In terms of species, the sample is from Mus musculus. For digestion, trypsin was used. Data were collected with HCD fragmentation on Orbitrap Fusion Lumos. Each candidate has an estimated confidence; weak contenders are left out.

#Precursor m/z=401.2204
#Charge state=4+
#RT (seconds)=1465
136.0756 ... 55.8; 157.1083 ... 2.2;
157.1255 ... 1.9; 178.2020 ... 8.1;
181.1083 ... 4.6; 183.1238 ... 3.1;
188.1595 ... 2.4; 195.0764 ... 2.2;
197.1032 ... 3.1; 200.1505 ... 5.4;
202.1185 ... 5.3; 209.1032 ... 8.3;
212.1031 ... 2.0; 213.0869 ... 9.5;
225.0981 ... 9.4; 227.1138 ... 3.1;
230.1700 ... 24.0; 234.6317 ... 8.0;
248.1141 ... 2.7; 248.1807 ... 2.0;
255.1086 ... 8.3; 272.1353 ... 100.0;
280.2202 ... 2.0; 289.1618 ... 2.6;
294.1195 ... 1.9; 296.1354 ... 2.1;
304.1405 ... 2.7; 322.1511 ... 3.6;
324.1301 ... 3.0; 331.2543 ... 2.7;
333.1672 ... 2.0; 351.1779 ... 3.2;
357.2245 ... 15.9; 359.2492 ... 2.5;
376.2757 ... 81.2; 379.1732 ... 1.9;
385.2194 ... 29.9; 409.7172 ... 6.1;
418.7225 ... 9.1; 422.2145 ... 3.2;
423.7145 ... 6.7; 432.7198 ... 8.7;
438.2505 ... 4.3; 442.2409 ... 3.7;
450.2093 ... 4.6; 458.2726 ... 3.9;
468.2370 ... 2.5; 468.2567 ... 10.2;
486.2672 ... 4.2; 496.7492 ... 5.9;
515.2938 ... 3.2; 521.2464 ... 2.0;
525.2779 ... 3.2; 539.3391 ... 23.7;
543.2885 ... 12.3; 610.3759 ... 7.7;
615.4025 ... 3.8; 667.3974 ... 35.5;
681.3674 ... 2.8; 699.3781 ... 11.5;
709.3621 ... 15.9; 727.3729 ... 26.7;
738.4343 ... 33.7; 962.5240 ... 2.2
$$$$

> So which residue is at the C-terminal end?
K (lysine).

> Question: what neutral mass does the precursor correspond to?
(m/z − 1.00728) × 4 = 1600.852 Da.

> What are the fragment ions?
y1 +K(tmt) at 376.2757, y2 +Y at 539.3391, y3 +A at 610.3759, y4 +G at 667.3974, y5 +A at 738.4343, y6^2 +H at 438.2505, y7 +S at 962.5240, b2 +RD at 272.1353, b3 +L at 385.2194, b4 +T at 486.2672, b5 +G at 543.2885, b7 +PS at 727.3729, b8^2 +H at 432.7198, b9^2 +A at 468.2370, b10^2 +G at 496.7492, y1-17 at 359.2492, b2-17 at 255.1086, b4-18 at 468.2567, b4-18^2 at 234.6317, b5-18 at 525.2779, b7-18 at 709.3621, b8-18^2 at 423.7145, a3 at 357.2245, a4 at 458.2726, a5 at 515.2938, a7 at 699.3781, internal HA-28 at 181.1083, internal SH-28 at 197.1032, internal HA at 209.1032, internal SH at 225.0981, internal SHA at 296.1354, internal PSH-18 at 304.1405, internal PSH at 322.1511, internal GPSH at 379.1732, internal PSHAG at 450.2093, internal PSHAGA at 521.2464, imm. Y at 136.0756, intact tag at 230.1700

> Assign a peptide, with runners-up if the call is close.
RDLTGPSHAGAYK(tmt) 99%

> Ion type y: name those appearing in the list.
y1, y2, y3, y4, y5, y6 and y7.

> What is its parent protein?
D-glutamate cyclase, mitochondrial (Dglucy, Q8BH86), residues 137 to 149.

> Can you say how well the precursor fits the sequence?
Computed m/z 401.2204, giving 0.0 ppm error.

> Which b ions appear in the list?
b2, b3, b4, b5, b7, b8, b9 and b10.